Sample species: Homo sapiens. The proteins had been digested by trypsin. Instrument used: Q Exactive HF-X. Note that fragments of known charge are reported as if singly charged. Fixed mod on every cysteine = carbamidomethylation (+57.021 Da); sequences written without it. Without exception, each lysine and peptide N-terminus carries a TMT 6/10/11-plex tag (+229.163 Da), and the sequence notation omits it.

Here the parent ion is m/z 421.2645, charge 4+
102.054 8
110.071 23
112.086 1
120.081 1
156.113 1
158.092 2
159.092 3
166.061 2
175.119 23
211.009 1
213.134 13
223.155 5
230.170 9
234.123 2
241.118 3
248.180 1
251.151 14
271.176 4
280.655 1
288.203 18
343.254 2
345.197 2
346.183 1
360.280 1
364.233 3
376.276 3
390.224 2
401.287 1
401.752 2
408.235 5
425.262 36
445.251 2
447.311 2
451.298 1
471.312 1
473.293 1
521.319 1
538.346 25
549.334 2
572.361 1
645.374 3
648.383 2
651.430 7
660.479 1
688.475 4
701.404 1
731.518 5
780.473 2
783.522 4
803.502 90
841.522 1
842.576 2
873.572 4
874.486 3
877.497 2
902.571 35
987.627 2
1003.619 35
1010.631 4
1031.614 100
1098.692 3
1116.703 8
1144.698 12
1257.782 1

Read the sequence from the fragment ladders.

From precursor m/z 421.2645 and charge 4+, the neutral mass comes to 1681.029 Da.

y series, read from the C-terminus, beginning at water plus a proton (19.018):
y1 175.119: +156.101 = R
y2 288.203: +113.084 = L/I
y3 425.262: +137.059 = H
y4 538.346: +113.084 = L/I
y5 651.430: +113.084 = L/I
y6 780.473: +129.043 = E
Final y -> MH+: 901.56 = an unresolved gap

The b series is read from the N-terminus and starts from a proton (1.007):
b2 688.475: +687.468 = perhaps K(+229.16) + T, after taking off the terminal +229.16 (order unknown)
b3 803.502: +115.027 = D
b4 902.571: +99.069 = V
b5 1031.614: +129.043 = E
b6 1144.698: +113.084 = L/I
b7 1257.782: +113.084 = L/I
Remaining mass between the last b ion and MH+ - H2O: 406.24 = an unresolved gap

Combined: [gap 687.468]DVELLHLR. These steps give only the mass of each gap. I and L are not distinguished.

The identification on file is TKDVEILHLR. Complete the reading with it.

687.468 = [TMT6plex]-TK[TMT6plex] (calculated 687.469)
The peptide's calculated mass is 1681.029 Da.

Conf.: near certain
Peak labels: 175.12: y1+; 288.20: y2+; 425.26: y3+; 213.13: y3++; 538.35: y4+; 651.43: y5+; 780.47: y6+; 688.48: b2+; 803.50: b3+; 902.57: b4+; 1031.61: b5+; 1144.70: b6+; 1257.78: b7+; 158.09: y1-NH3+; 271.18: y2-NH3+; 408.24: y3-NH3+; 521.32: y4-NH3+; 660.48: a2+; 1003.62: a5+; 1116.70: a6+; 841.52: precursor++; 223.16: LH-CO internal; 251.15: LH internal; 364.23: ILH internal; 473.29: KD internal; 572.36: KDV internal; 701.40: KDVE internal; 102.05: imm E; 110.07: imm H; 112.09: imm R-NH3; 230.17: whole tag